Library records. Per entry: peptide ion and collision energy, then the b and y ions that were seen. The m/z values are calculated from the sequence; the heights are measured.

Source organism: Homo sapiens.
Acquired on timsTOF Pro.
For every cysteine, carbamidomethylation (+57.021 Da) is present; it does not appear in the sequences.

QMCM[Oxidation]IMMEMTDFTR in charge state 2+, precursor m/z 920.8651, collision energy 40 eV
(260.106, 100) b2
(420.137, 82) b3
(538.262, 25) y4
(567.172, 61) b4
(639.310, 70) y5
(680.256, 64) b5
(770.350, 53) y6
(899.393, 36) y7
(942.337, 63) b7
(1030.433, 86) y8
(1161.474, 76) y9
(1418.495, 22) b11
(1421.593, 63) y11

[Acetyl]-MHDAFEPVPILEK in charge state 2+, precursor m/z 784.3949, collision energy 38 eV
(311.117, 69) b2
(389.239, 100) y3
(497.181, 86) b4
(599.376, 46) y5
(644.250, 79) b5
(773.292, 50) b6
(795.497, 61) y7
(924.540, 22) y8
(969.413, 51) b8
(1071.609, 71) y9

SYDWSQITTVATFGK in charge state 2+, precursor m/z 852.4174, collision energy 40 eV
(251.103, 40) b2
(351.203, 36) y3
(366.130, 50) b3
(452.250, 27) y4
(523.287, 44) y5
(552.209, 49) b4
(622.356, 25) y6
(639.241, 24) b5
(723.404, 40) y7
(767.299, 31) b6
(824.451, 100) y8
(880.384, 20) b7
(937.535, 71) y9
(981.431, 14) b8
(1065.594, 26) y10
(1152.626, 40) y11
(1181.547, 11) b10
(1338.705, 32) y12
(1453.732, 17) y13

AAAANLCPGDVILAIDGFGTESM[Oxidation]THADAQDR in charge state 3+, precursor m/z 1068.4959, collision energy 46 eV
(489.242, 48) y4
(512.283, 85) b6
(604.269, 73) y5
(672.313, 40) b7
(675.306, 95) y6
(1153.567, 43) b12
(1266.587, 53) y24²⁺
(1346.603, 100) y25²⁺

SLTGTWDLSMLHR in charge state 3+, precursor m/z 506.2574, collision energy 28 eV
(425.262, 53) y3
(460.240, 31) b5
(556.302, 20) y4
(608.301, 49) y10²⁺
(643.334, 46) y5
(658.824, 51) y11²⁺
(756.419, 100) y6
(871.445, 39) y7
(874.430, 52) b8
(1057.525, 43) y8